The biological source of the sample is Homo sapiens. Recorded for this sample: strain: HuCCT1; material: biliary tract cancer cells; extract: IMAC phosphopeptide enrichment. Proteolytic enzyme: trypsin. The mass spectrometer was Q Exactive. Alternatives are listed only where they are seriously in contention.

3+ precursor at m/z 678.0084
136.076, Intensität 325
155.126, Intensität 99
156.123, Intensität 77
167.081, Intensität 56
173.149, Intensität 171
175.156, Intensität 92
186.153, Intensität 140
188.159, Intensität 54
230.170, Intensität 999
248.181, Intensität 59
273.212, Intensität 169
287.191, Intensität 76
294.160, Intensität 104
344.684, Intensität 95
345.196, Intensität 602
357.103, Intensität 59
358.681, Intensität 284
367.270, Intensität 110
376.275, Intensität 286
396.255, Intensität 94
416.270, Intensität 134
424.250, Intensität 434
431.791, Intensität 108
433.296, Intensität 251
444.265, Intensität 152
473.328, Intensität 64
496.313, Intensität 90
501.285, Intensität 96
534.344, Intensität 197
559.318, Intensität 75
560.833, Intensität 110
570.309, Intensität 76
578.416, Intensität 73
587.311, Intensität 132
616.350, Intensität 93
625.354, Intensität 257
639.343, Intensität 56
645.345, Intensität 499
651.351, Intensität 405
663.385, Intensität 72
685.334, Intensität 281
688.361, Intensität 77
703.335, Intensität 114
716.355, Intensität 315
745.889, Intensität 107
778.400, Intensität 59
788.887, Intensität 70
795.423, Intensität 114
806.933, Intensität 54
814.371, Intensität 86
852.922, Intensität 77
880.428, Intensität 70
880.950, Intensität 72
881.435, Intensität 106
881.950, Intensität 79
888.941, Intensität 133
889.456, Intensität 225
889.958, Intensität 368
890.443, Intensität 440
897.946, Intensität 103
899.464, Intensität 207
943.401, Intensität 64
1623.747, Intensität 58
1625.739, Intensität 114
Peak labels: y_1 376.275 | y_2++ 367.270 | y_3++ 431.791 | y_4++ 496.313 | y_5++ 560.833 | y_6++ 625.354 | b_1 345.196 | b_2 444.265 | b_3 501.285 | y_6-H2O++ 616.350 | y_9-H3PO4++ 745.889 | y_10-H3PO4++ 795.423 | b_4-H3PO4 570.309 | b_5-H3PO4 685.334 | b_6-H3PO4 814.371 | a_2 416.270 | p-H3PO4+++ 645.345 | intact tag 230.170
ID: [TMT6plex]-DVGS[Phospho]DEEEEK[TMT6plex]K[TMT6plex] - 0.99
Mods: a TMT 6/10/11-plex tag on the N-terminus, phosphorylation on S4, a TMT 6/10/11-plex tag on K10 and a TMT 6/10/11-plex tag on K11; Formula: C74[13C]12H142N16[15N]3O34P; Theoretical neutral mass: 2031.0018 Da; Precursor mass error: +0.8 ppm; Matched intensity: 39%; Observed mass: 2031.003 Da; Peptide ends: one end was not made by the enzyme; Residues the ladder does not order: S4-D5